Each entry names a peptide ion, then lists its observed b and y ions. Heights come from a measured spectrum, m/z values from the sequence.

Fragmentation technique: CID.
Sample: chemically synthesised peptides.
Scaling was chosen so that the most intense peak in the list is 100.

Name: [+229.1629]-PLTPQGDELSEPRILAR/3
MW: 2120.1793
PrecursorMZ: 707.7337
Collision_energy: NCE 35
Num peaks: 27
359.240 2 y(3)+
363.243 57 y(6)++
440.307 12 b(2)+
471.280 4 y(8)++
472.324 5 y(4)+
527.822 34 y(9)++
541.355 31 b(3)+
592.343 100 y(10)++
628.425 1 y(5)+
649.857 2 y(11)++
678.367 4 y(12)++
725.478 6 y(6)+
742.397 1 y(13)++
766.466 6 b(5)+
790.923 22 y(14)++
823.488 3 b(6)+
825.438 4 b(13)++
841.447 14 y(15)++
881.980 5 b(14)++
897.989 7 y(16)++
938.514 43 b(7)+
941.553 2 y(8)+
974.041 40 b(16)++
1067.557 13 b(8)+
1180.641 2 b(9)+
1183.679 2 y(10)+
1396.716 9 b(11)+

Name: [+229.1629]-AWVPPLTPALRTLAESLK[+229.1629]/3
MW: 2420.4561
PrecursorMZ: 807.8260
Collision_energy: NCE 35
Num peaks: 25
301.207 10 b(1)+
376.276 4 y(1)+
487.287 31 b(2)+
489.360 2 y(2)+
576.392 8 y(3)+
586.355 39 b(3)+
705.434 3 y(4)+
714.443 5 y(11)++
716.437 3 b(11)++
764.967 2 y(12)++
776.472 5 y(5)+
821.509 1 y(13)++
870.035 10 y(14)++
889.556 2 y(6)+
893.545 1 b(6)+
918.561 100 y(15)++
923.543 6 b(15)++
967.059 3 b(16)++
968.096 21 y(16)++
990.603 4 y(7)+
994.592 3 b(7)+
1023.601 2 b(17)++
1061.135 19 y(17)++
1427.878 2 y(11)+
1836.116 1 y(15)+

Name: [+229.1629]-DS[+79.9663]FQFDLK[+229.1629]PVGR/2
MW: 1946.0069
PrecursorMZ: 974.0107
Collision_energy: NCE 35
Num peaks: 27
345.197 19 b(1)+
428.262 18 y(4)+
449.805 3 y(6)++
512.195 3 b(2)+
580.853 3 y(8)++
644.882 2 y(9)++
659.264 3 b(3)+
718.417 8 y(10)++
760.384 3 b(8)++
785.519 63 y(5)+
787.323 13 b(4)+
801.916 20 y(11)++
808.910 2 b(9)++
858.444 8 b(10)++
886.955 6 b(11)++
898.604 100 y(6)+
934.391 41 b(5)+
1013.630 10 y(7)+
1049.418 48 b(6)+
1160.699 8 y(8)+
1162.502 7 b(7)+
1288.757 6 y(9)+
1435.826 15 y(10)+
1519.760 13 b(8)+
1602.824 16 y(11)+
1715.881 2 b(10)+
1772.902 2 b(11)+

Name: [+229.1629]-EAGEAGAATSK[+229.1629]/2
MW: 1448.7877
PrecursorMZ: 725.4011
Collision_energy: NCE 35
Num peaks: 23
359.213 28 b(1)+
376.276 24 y(1)+
417.748 1 y(7)++
430.250 20 b(2)+
463.308 21 y(2)+
482.269 2 y(8)++
487.271 14 b(3)+
546.298 11 y(10)++
564.355 24 y(3)+
616.314 100 b(4)+
635.393 31 y(4)+
687.351 29 b(5)+
706.430 53 y(5)+
744.373 14 b(6)+
763.451 32 y(6)+
815.410 23 b(7)+
834.488 63 y(7)+
886.447 14 b(8)+
963.531 14 y(8)+
987.494 17 b(9)+
1020.552 25 y(9)+
1074.526 12 b(10)+
1091.589 43 y(10)+

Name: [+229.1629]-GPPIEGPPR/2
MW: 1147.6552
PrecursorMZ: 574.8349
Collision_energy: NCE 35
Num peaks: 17
175.119 2 y(1)+
272.172 1 y(2)+
287.192 11 b(1)+
369.224 3 y(3)+
383.216 1 y(7)++
384.244 4 b(2)+
426.246 100 y(4)+
431.743 6 y(8)++
555.289 3 y(5)+
594.381 15 b(4)+
668.373 1 y(6)+
723.424 96 b(5)+
765.425 6 y(7)+
780.445 28 b(6)+
862.478 21 y(8)+
877.498 2 b(7)+
974.551 2 b(8)+

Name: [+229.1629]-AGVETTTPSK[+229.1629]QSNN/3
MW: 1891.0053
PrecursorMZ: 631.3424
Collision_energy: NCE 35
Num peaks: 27
247.104 2 y(2)+
301.207 1 b(1)+
334.136 5 y(3)+
358.229 3 b(2)+
410.230 2 y(5)++
457.297 4 b(3)+
462.194 11 y(4)+
502.272 100 y(7)++
552.796 26 y(8)++
586.340 59 b(4)+
603.320 19 y(9)++
653.844 5 y(10)++
687.387 7 b(5)+
715.916 56 b(10)++
718.365 2 y(11)++
767.899 1 y(12)++
779.946 32 b(11)++
788.435 21 b(6)+
796.410 2 y(13)++
819.452 2 y(5)+
823.462 25 b(12)++
880.483 37 b(13)++
889.483 36 b(7)+
906.484 2 y(6)+
986.536 6 b(8)+
1003.537 36 y(7)+
1104.585 5 y(8)+

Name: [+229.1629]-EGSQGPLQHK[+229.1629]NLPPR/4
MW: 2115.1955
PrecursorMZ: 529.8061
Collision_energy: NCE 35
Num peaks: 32
175.119 5 y(1)+
272.172 2 y(2)+
318.541 1 y(6)+++
359.213 3 b(1)+
364.228 9 y(7)+++
369.224 28 y(3)+
406.914 3 y(8)+++
416.234 9 b(2)+
444.608 3 y(9)+++
476.959 14 y(10)+++
477.308 50 y(6)++
482.309 10 y(4)+
495.967 16 y(11)+++
503.266 17 b(3)+
507.624 22 b(10)+++
538.653 2 y(12)+++
545.838 100 y(7)++
567.663 2 y(13)+++
582.304 12 b(9)++
583.333 60 b(12)+++
586.671 4 y(14)+++
596.352 23 y(5)+
609.867 48 y(8)++
615.684 7 b(13)+++
631.325 14 b(4)+
648.035 12 b(14)+++
666.409 20 y(9)++
688.346 39 b(5)+
714.935 18 y(10)++
743.446 27 y(11)++
898.483 6 b(7)+
1026.542 6 b(8)+

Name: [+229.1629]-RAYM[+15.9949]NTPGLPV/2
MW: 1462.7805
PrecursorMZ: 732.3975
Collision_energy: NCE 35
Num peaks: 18
215.139 8 y(2)+
386.271 2 b(1)+
457.308 1 b(2)+
482.297 7 y(5)+
491.753 3 b(6)++
568.790 21 b(8)++
583.345 2 y(6)+
620.372 2 b(3)+
625.332 100 b(9)++
673.858 21 b(10)++
697.388 1 y(7)+
767.407 2 b(4)+
844.423 1 y(8)+
881.450 3 b(5)+
982.498 17 b(6)+
1007.487 2 y(9)+
1136.572 4 b(8)+
1249.656 37 b(9)+

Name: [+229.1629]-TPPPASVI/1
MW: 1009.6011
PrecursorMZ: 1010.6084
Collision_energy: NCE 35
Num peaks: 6
486.292 2 y(5)+
583.345 10 y(6)+
680.398 100 y(7)+
693.413 2 b(5)+
780.445 4 b(6)+
879.514 9 b(7)+